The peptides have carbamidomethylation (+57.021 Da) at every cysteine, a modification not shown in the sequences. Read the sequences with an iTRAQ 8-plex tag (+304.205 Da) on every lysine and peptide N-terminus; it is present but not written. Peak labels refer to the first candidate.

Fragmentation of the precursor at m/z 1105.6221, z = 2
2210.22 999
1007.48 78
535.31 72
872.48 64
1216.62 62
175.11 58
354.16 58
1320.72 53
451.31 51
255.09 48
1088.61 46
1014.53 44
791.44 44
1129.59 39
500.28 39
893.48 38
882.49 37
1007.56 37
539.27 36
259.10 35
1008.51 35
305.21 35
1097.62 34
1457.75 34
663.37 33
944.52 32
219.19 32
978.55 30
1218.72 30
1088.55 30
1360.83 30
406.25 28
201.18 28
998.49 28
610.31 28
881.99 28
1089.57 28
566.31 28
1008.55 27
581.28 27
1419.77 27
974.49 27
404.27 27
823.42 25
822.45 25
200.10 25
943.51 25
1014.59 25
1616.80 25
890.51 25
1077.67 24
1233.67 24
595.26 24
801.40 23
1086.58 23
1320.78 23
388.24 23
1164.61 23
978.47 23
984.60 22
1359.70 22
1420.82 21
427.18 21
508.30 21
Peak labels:
581.28	y4
822.45	y6
893.48	y7
1233.67	y10
1320.72	y11
1419.77	y12
406.25	b1
535.31	b2
663.37	b3
890.51	b5
1088.61	y9-17
872.48	b5-18
1088.55	b7-17
305.21	intact tag
ID: TEQQVSQLVAQLFQMR
Est. probability: 90%
Competing matches: none in contention
PTMs: only the fixed ones; Elemental formula: C89[13C]7H160N27[15N]O29S; Backbone bonds with an ion: 9 of 15; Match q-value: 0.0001; Precursor neutral mass: 2209.230 Da; Residues the ladder does not order: Q7-V9, Q11-L12, F13-R16

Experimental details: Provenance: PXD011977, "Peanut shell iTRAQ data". Organism of origin: Arachis hypogaea. The sample: run type: fraction series; material: shell; extract: high-pH reversed-phase peptide fraction; itraq channels: mixed treatment conditions. The digestion used trypsin. Analysis was carried out on TripleTOF 5600.